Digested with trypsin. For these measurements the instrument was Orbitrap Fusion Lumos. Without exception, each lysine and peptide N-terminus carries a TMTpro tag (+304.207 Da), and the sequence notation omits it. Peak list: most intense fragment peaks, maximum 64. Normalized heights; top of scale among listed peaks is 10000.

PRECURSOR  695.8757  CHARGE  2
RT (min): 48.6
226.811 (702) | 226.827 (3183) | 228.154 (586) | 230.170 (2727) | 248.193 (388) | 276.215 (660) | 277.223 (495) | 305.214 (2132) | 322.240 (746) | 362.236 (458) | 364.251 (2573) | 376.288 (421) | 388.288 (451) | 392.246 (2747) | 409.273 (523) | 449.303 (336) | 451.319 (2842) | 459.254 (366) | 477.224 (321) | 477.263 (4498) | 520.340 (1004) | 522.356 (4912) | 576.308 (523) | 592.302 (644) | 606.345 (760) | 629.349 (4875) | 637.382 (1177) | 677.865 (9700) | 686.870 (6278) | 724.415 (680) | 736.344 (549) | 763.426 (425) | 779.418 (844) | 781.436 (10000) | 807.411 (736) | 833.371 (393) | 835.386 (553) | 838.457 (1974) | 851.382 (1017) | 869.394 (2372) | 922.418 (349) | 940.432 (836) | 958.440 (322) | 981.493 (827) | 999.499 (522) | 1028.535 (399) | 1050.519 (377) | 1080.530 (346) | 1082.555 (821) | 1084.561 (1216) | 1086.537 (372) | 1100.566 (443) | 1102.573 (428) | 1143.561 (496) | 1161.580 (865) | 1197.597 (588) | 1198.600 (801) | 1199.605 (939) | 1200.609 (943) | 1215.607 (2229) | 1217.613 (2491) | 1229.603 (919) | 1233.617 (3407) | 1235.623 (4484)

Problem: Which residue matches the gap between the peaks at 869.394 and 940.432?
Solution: The spacing of 71.038 matches alanine (A), whose residue mass is 71.037.

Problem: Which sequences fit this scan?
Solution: SW(+31.99)GSDAK
Conf.: probable, 90%

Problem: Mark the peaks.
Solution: 781.436 = y5; 686.870 = precursor-H2O++; 522.356 = y2; 451.319 = y1; 392.246 = b1; 364.251 = a1; 869.394 = b5; 305.214 = intact tag; 637.382 = y3; 851.382 = b5-H2O; 940.432 = b6; 981.493 = y6-H2O; 724.415 = y4; 592.302 = b2-H2O; 999.499 = y6; 763.426 = y5-H2O; 922.418 = b6-H2O